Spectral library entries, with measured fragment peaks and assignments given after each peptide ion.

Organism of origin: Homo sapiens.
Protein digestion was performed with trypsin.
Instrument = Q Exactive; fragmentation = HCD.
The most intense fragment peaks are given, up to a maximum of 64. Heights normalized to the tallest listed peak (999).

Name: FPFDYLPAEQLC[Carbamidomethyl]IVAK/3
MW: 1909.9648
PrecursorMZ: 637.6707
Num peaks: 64
136.077 214 Y immonium
141.105 151
143.119 142
147.113 293 y1
169.100 236
173.130 169
175.122 258
183.154 168
199.183 363
200.142 133 y2-H2O
201.126 216 y2-NH3
211.146 150
212.107 124
217.138 270 a2
218.153 388 y2
226.122 311
227.179 225
233.169 136
242.151 130
243.141 127
245.132 200 b2
261.160 603
274.127 340
298.145 282 internal-PAE
300.957 188
317.223 256 y3
326.177 130
359.171 126
360.164 387
376.188 275
377.192 348
385.165 193
407.241 182
426.200 143 internal-PAEQ
430.309 223 y4
491.238 128
495.231 126
507.238 353 b4
523.238 238
524.264 316
556.309 123 y10-NH3 2+
564.820 145 y10 2+
590.337 579 y5
619.339 135
620.314 214
642.299 211 a5
670.304 268 b5
685.373 123
691.343 136
703.431 545 y6
704.417 194
755.383 284 a6
783.376 999 b6
802.513 246
803.502 263
814.450 271 y7-NH3
815.430 154
830.956 151
831.478 457 y7
942.482 127
951.473 254 b8
960.535 293 y8
1031.594 287
1210.780 135
Est. probability: 0.99

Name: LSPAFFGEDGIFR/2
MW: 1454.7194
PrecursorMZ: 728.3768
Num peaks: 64
102.056 90 E immonium
104.055 112
110.073 65
120.082 187 F immonium
129.104 118
136.077 180
141.104 135
147.115 87
155.120 90
169.099 203
175.121 153 y1
183.115 125 b2-H2O
197.130 91
200.142 999
201.126 106 b2
207.114 116
217.138 82
228.137 413
235.107 59
259.097 70
292.132 102
305.185 182
316.170 110
357.179 147
418.273 224
486.222 111
492.287 58 y4
531.356 86
571.292 64
602.396 120
628.315 140 y11 2+
649.339 84
651.293 65
672.371 78
676.365 143
700.320 65
704.387 92
730.465 126
732.903 61
745.430 83
746.404 74
763.480 63
771.426 65
779.970 145
780.451 131
793.390 220 y7
833.903 66
859.503 292
869.443 102
932.468 61
940.468 228 y8
941.451 95
972.582 242
1039.532 69
1045.554 62
1083.601 73
1087.518 211 y9
1101.624 267
1158.561 85 y10
1212.654 105
1230.670 610
1255.599 68 y11
1351.760 130
1352.690 59
Est. probability: 0.99